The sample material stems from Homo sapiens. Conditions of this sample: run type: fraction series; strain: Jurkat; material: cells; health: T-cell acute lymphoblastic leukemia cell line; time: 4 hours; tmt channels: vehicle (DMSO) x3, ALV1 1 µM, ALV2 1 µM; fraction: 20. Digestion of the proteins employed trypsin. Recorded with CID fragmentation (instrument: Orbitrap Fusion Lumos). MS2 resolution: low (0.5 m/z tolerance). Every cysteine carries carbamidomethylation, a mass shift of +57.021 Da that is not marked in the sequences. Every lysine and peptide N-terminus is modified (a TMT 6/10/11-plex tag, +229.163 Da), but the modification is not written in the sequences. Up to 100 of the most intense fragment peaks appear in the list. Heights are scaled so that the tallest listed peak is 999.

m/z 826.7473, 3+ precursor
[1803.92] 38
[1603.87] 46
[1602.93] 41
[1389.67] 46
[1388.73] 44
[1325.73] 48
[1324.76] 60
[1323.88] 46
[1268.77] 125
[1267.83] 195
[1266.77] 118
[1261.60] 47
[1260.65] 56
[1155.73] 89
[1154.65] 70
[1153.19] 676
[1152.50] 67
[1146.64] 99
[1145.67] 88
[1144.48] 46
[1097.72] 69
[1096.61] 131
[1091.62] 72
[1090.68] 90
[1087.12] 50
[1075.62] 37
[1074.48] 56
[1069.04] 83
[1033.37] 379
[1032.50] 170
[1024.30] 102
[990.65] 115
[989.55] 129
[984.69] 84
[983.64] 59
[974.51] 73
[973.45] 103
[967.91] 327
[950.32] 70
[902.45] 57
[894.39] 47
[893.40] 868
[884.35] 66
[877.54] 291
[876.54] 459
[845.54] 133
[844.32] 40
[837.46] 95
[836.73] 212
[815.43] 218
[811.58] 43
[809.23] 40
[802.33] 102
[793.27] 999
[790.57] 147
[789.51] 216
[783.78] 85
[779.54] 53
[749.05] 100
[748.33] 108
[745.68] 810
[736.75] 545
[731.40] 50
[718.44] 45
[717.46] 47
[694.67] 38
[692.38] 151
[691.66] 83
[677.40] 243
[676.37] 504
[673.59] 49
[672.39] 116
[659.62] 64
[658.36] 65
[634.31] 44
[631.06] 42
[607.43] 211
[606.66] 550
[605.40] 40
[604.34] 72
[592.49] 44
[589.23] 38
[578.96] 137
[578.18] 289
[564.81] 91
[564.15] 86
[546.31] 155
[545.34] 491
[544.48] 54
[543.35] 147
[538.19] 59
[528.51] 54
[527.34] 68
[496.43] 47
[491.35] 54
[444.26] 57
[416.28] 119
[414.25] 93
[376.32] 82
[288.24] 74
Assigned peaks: 288.24 y2; 416.28 y3; 444.26 b2; 527.34 y4-H2O; 543.35 b3; 544.48 b3+i; 545.34 y4; 546.31 y4+i; 631.06 b10(2+); 672.39 b4; 676.37 y5; 677.40 y5+i; 745.68 b12(2+); 789.51 y6; 802.33 b13(2+); 844.32 b6; 845.54 b14(2+); 876.54 y7; 877.54 y7+i; 967.91 b16(2+); 973.45 b7; 974.51 b7+i; 989.55 y8; 1074.48 b8; 1075.62 b8+i; 1087.12 b18-H2O(2+); 1090.68 y9; 1091.62 y9+i; 1145.67 b9; 1152.50 b19(2+); 1260.65 b10; 1261.60 b10+i; 1388.73 b11; 1389.67 b11+i; 1602.93 b13; 1603.87 b13+i
Interpretation: DVVEN[Deamidated]GETADQTLSLMEQLR
Estimated probability: 0.95
Close rivals: nothing close
Modifications: deamidation on N5
Elemental formula: C100[13C]4H173N26[15N]O40S
Calculated monoisotopic mass: 2477.2158 Da
Error: +1.7 ppm
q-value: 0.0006
Protein match: Glutamine--tRNA ligase (QARS1, P47897)
Position in protein: 206-225
Species: Homo sapiens
Measured neutral mass: 2477.220 Da
Residues the ladder does not order: D1-V2, N5-G6